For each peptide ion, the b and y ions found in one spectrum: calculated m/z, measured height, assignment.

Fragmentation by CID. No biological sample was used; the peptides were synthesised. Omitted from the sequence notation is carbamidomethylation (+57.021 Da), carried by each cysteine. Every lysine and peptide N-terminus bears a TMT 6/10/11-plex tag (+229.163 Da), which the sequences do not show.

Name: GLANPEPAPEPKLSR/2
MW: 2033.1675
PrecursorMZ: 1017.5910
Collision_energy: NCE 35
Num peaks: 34
287.192 2 b1
375.235 3 y3
400.276 18 b2
471.313 20 b3
585.356 69 b4
612.369 13 y9^2+
676.890 3 y10^2+
682.409 8 b5
725.417 7 y11^2+
732.493 1 y4
782.438 9 y12^2+
811.451 63 b6
817.957 11 y13^2+
829.546 87 y5
830.477 29 b12^2+
874.499 6 y14^2+
887.019 3 b13^2+
908.504 5 b7
930.535 27 b14^2+
958.588 8 y6
979.541 21 b8
1055.641 22 y7
1076.594 2 b9
1126.678 7 y8
1205.636 43 b10
1223.731 100 y9
1352.774 7 y10
1449.826 77 y11
1563.869 20 y12
1634.906 10 y13
1659.947 9 b12
1747.990 4 y14
1773.031 2 b13
1860.063 4 b14

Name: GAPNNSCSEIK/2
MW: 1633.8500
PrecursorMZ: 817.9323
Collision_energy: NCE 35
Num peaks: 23
287.192 14 b1
358.229 33 b2
376.276 44 y1
455.282 2 b3
476.752 1 y6^2+
489.360 43 y2
569.324 8 b4
618.402 7 y3
639.321 10 y9^2+
674.840 6 y10^2+
683.367 14 b5
705.434 18 y4
770.399 10 b6
865.465 16 y5
930.430 7 b7
952.497 18 y6
1017.462 6 b8
1066.540 16 y7
1146.505 50 b9
1180.583 7 y8
1259.589 44 b10
1277.636 100 y9
1348.673 10 y10

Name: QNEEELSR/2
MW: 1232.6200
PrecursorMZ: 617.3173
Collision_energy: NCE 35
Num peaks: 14
175.119 2 y1
262.151 3 y2
358.229 22 b1
375.235 53 y3
472.272 16 b2
504.278 42 y4
601.314 58 b3
633.320 30 y5
730.357 50 b4
762.363 16 y6
859.399 100 b5
876.406 31 y7
972.484 41 b6
1059.516 31 b7

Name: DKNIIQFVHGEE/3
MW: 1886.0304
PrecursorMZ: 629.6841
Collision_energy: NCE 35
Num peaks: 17
334.124 1 y3
345.197 2 b1
408.753 4 b3^2+
465.295 6 b4^2+
471.183 15 y4
521.837 14 b5^2+
570.252 2 y5
585.866 25 b6^2+
659.400 79 b7^2+
708.934 100 b8^2+
717.320 2 y6
771.927 3 y11^2+
777.464 15 b9^2+
805.975 2 b10^2+
845.379 1 y7
958.463 1 y8
1042.666 1 b5

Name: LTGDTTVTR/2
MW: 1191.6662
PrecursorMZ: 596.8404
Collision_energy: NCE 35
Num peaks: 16
175.119 3 y1
276.167 2 y2
343.254 15 b1
375.235 1 y3
444.302 5 b2
476.283 2 y4
501.323 3 b3
577.330 97 y5
616.350 100 b4
692.357 2 y6
717.398 5 b5
749.379 9 y7
818.446 16 b6
850.427 31 y8
917.514 16 b7
1018.562 12 b8

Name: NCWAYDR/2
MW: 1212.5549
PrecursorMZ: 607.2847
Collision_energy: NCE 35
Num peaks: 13
175.119 13 y1
290.146 2 y2
344.213 9 b1
435.682 9 y6^2+
453.209 4 y3
504.244 15 b2
524.246 7 y4
690.323 23 b3
710.326 10 y5
761.360 50 b4
870.356 12 y6
924.424 24 b5
1039.450 100 b6

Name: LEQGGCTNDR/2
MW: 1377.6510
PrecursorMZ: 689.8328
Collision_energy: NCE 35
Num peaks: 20
290.146 10 y2
343.254 27 b1
361.648 2 y6^2+
404.189 4 y3
454.188 2 y8^2+
472.297 63 b2
505.237 6 y4
518.709 1 y9^2+
600.355 39 b3
657.377 61 b4
665.267 6 y5
714.398 34 b5
722.289 8 y6
779.310 28 y7
874.429 21 b6
907.369 39 y8
975.477 13 b7
1036.411 44 y9
1089.520 14 b8
1204.547 100 b9